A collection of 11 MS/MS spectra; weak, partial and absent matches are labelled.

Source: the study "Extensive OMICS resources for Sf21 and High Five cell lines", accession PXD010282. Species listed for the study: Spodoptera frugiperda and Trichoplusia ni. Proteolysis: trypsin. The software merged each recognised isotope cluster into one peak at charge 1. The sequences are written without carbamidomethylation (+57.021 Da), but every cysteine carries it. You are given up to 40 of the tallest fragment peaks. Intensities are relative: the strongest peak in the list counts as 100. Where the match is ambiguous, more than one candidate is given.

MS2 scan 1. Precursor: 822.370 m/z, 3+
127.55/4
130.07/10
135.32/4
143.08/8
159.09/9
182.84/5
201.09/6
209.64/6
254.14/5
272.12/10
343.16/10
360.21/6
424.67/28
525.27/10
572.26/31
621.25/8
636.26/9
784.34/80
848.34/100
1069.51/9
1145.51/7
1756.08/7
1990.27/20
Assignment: AAEAYDPIANEWTALPDM[Oxidation]PCGR isolated at M+1, probability 85%; something else, probability 15%
Intensity explained: 83%; Organism: Trichoplusia ni
Fragment assignments: b2 (143.08) | W immonium (159.09) | internal-AE (201.09) | b3 (272.12) | b4 (343.16) | y7(2+) (424.67) | internal-PIANE (525.27) | y5-CH4SO (572.26) | b6 (621.25) | y5 (636.26) | y7-CH4SO (784.34) | y7 (848.34) | y10-CH4SO (1069.51) | b11 (1145.51)

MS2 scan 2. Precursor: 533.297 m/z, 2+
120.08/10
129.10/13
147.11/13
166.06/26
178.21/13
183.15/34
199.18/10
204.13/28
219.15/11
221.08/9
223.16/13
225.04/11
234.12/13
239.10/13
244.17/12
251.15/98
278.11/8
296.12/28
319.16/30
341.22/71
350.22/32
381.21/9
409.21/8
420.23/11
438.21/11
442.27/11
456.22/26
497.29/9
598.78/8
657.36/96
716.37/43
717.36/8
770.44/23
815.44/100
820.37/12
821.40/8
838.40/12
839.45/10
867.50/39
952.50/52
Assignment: LHVFLHN[Deamidated]GK, probability 99%
Intensity explained: 48%; Organism: Trichoplusia ni
Fragment assignments: F immonium (120.08) | y1-H2O (129.10) | y1 (147.11) | y2 (204.13) | a2 (223.16) | b2 (251.15) | y3 (319.16) | b3 (350.22) | y4-H2O (438.21) | y4 (456.22) | b4 (497.29) | y6 (716.37) | y7 (815.44) | y8 (952.50)

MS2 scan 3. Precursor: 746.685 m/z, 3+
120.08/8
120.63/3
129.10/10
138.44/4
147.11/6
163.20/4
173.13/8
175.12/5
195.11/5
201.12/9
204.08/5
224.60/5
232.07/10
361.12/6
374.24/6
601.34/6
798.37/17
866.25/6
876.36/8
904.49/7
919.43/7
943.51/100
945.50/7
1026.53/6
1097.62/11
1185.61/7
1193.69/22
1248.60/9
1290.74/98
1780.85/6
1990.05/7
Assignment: CAETASAQGISAM[Oxidation]PTFIFYR isolated at M+1, probability 90%
Intensity explained: 36%; Organism: Trichoplusia ni
Fragment assignments: F immonium (120.08) | y1 (175.12) | a2 (204.08) | b2 (232.07) | b3 (361.12) | b9 (876.36) | y7 (943.51) | y10 (1248.60)

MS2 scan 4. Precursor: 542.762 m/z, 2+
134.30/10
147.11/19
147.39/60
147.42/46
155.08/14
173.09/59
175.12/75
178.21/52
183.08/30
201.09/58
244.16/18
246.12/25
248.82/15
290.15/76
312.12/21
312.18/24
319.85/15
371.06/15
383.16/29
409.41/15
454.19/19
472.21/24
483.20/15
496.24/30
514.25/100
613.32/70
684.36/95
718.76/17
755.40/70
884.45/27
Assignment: EAEAAVW[Oxidation]HR, probability 75%; something else, probability 25%
Fragment assignments: a2 (173.09) | y1 (175.12) | b2-H2O (183.08) | b2 (201.09) | b3-H2O (312.12) | y2 (312.18) | b4-H2O (383.16) | b5-H2O (454.19) | b5 (472.21) | y3-H2O (496.24) | y3 (514.25) | y4 (613.32) | y5 (684.36) | y6 (755.40) | y7 (884.45)

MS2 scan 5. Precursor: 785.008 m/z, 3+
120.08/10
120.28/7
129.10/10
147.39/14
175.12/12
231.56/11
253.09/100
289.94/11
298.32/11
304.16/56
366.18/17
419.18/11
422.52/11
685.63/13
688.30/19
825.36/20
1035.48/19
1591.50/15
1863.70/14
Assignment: DHINMMGFSGNNPLHGPN[Deamidated]DER, probability 85%; something else, probability 15%
Intensity explained: 69%; Organism: Trichoplusia ni
Fragment assignments: F immonium (120.08) | y1 (175.12) | b2 (253.09) | y2 (304.16) | b3 (366.18) | y3 (419.18) | y6 (688.30) | y7 (825.36) | y9 (1035.48)

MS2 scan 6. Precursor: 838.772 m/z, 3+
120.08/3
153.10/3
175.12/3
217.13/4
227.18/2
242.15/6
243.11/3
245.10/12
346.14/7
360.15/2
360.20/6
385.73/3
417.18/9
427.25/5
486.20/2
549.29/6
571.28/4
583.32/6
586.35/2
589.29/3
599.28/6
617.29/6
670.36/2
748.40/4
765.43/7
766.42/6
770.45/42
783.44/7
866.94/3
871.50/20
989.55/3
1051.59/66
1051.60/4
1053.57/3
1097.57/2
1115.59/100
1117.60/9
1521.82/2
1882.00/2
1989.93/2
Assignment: LQQNVSLPFN[Deamidated]GSIPM[Oxidation]TPSLIGQR, probability 90%
Intensity explained: 85%; Organism: Trichoplusia ni
Fragment assignments: F immonium (120.08) | y1 (175.12) | internal-LI (227.18) | b2 (242.15) | internal-QN (243.11) | internal-PM[Oxidation] (245.10) | internal-PM[Oxidation]T (346.14) | internal-PFN[Deamidated] (360.15) | y3 (360.20) | y7(2+) (385.73) | internal-PFN[Deamidated]G (417.18) | y8-H2O(2+) (427.25) | y10-H2O(2+) (549.29) | b5 (583.32) | internal-PFN[Deamidated]GSI (617.29) | b6 (670.36) | b7-H2O (765.43) | b7-NH3 (766.42) | y7 (770.45) | b7 (783.44) | y8 (871.50) | y10-CH4SO (1051.59) | y10 (1115.59)

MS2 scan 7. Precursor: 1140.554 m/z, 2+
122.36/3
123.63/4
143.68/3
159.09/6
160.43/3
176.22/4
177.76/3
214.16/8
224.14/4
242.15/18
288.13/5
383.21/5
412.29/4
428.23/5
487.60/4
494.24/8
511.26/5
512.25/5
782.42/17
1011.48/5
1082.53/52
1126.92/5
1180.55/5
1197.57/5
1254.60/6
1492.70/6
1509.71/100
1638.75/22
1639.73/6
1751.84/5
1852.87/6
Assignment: QIWTLEPASGN[Deamidated]ANDSMIYLR, probability 98%
Intensity explained: 83%
Fragment assignments: W immonium (159.09) | a2 (214.16) | b2-H2O (224.14) | b2 (242.15) | b3 (428.23) | b4-H2O (511.26) | b4-NH3 (512.25) | y6 (782.42) | y8 (1011.48) | y9 (1082.53) | b11-H2O (1180.55) | y10 (1197.57) | y11 (1254.60) | y14-NH3 (1492.70) | y14 (1509.71) | y15 (1638.75) | y16 (1751.84) | y17 (1852.87)

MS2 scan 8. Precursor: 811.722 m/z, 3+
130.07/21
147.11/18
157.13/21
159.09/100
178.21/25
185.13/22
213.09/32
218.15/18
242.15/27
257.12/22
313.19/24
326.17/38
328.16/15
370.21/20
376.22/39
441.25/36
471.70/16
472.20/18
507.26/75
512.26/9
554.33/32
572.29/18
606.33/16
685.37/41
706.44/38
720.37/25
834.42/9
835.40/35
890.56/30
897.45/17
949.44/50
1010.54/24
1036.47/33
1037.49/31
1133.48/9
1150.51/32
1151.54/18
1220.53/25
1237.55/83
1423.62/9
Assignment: ALGAQIMPDLWSNSNN[Deamidated]NVMGTAK, probability 70%; ALGAQIMPDLWSNSN[Deamidated]NNVMGTAK, probability 25%
Positional isomers that this scan does not fully resolve.
Organism: Trichoplusia ni
Fragment assignments for the first candidate: y1 (147.11) | a2 (157.13) | W immonium (159.09) | b2 (185.13) | internal-PD (213.09) | y2 (218.15) | b3 (242.15) | internal-GAQ (257.12) | b4 (313.19) | internal-PDL (326.17) | internal-LGAQ (370.21) | y4 (376.22) | b5 (441.25) | y5 (507.26) | b6 (554.33) | y6 (606.33) | b7 (685.37) | y7 (720.37) | y8 (835.40) | b9 (897.45) | y9 (949.44) | b10 (1010.54) | y10 (1036.47) | y11-NH3 (1133.48) | y11 (1150.51) | y12-NH3 (1220.53) | y12 (1237.55) | y13 (1423.62)

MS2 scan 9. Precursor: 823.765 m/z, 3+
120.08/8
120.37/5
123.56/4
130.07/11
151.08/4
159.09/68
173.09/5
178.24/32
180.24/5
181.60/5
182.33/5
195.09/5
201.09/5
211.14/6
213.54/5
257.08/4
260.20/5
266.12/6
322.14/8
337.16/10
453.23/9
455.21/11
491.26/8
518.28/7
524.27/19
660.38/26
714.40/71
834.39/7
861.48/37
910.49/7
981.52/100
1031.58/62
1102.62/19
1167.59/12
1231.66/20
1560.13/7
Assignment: no confident match

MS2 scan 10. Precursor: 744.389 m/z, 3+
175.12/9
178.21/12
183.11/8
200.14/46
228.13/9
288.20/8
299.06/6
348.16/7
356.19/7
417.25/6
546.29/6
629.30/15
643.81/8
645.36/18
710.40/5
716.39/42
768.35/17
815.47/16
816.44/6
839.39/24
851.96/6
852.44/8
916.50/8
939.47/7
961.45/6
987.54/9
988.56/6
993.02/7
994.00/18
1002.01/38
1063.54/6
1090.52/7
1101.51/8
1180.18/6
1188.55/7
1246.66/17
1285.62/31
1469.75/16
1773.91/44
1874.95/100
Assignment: NLQTAANRN[Deamidated]STAATVAVEELR isolated at M+1, probability 60%; NLQTAAN[Deamidated]RNSTAATVAVEELR isolated at M+1, probability 25%
Organism: Trichoplusia ni
Fragment assignments for the first candidate: y1 (175.12) | a2 (200.14) | b2 (228.13) | y2 (288.20) | b3 (356.19) | y3 (417.25) | y4 (546.29) | y5 (645.36) | y6 (716.39) | y7 (815.47) | b8-NH3 (852.44) | y8 (916.50) | y9 (987.54) | y19(2+) (1002.01) | y12 (1246.66) | y17 (1773.91) | y18 (1874.95)

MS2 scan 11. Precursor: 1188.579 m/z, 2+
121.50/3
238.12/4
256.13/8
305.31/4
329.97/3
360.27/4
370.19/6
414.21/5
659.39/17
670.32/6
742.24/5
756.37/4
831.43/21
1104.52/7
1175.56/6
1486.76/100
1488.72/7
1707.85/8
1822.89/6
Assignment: PGTWLDGYPTLATGDGDGTVNLR, probability 90%
Intensity explained: 75%; Organism: Trichoplusia ni
Fragment assignments: b3-H2O (238.12) | b3 (256.13) | y6 (659.39) | b6 (670.32) | y8 (831.43) | y11 (1104.52) | y12 (1175.56) | y15 (1486.76)